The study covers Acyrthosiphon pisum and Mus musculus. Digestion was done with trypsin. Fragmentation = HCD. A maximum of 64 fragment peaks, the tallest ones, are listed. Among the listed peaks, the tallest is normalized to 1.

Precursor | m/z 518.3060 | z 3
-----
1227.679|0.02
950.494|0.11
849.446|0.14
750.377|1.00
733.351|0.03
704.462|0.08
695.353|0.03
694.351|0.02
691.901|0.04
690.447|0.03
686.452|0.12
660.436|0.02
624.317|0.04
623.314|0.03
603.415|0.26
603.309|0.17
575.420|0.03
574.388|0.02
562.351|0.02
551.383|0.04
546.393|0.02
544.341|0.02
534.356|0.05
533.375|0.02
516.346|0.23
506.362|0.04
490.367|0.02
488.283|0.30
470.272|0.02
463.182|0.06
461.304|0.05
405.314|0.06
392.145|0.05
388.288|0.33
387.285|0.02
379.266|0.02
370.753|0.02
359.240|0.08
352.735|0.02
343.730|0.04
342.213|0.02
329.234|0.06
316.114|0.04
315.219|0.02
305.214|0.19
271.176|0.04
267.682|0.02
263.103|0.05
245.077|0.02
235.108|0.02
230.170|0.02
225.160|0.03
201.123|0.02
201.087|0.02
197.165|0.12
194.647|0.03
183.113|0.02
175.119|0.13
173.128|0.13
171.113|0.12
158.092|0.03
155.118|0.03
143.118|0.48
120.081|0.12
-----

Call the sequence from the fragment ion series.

A precursor at m/z 518.3060 with charge 3+ means a neutral mass of 1551.896 Da.

y ions: C-terminus first, starting mass water plus a proton (19.018):
y1 175.119: +156.101 = R
y3 359.240: +184.121 = a gap that could be A + L/I
y4 488.283: +129.043 = E
y5 603.309: +115.026 = D
y6 750.377: +147.068 = F
y7 849.446: +99.069 = V
y8 950.494: +101.048 = T
The last y ion falls 602.41 short of MH+, which corresponds to a stretch that the mass alone does not identify

b series, read from the N-terminus, starting from a proton (1.007):
b2 171.113: +170.106 = a gap that could be A + V, or G + L/I
b3 603.415: +432.302 = K(+304.21)
b4 704.462: +101.047 = T

Together the steps give [170.106 Da]K(tmtpro)TVFDE[184.121 Da]R, with each open stretch written as its mass.

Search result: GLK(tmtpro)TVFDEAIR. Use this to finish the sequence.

170.106 = GL (calculated 170.106)
184.121 = AI (calculated 184.121)
Calculated mass 1551.895 Da; observed 1551.896 Da.

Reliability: high, 99%
Annotated peaks: 750.377: y6, 143.118: a2, 488.283: y4, 603.415: b3, 516.346: int. K(tmtpro)T-H2O, 305.214: whole tag, 603.309: y5, 849.446: y7, 175.119: y1, 173.128: int. TV-CO, 171.113: b2, 686.452: b4-H2O, 120.081: immonium F, 950.494: y8, 704.462: b4, 359.240: y3, 463.182: int. FDEA, 534.356: int. K(tmtpro)T, 392.145: int. FDE, 263.103: int. FD, 271.176: y2-NH3, 343.730: b4-H2O^2, 316.114: int. DEA, 691.901: y9^2, 506.362: int. K(tmtpro)T-CO, 575.420: a3, 733.351: y6-NH3, 158.092: y1-NH3, 352.735: b4^2, 201.123: int. TV, 470.272: y4-H2O, 342.213: y3-NH3, 245.077: int. DE, 183.113: int. TV-H2O, 546.393: int. LK(tmtpro), 235.108: int. FD-CO, 201.087: int. EA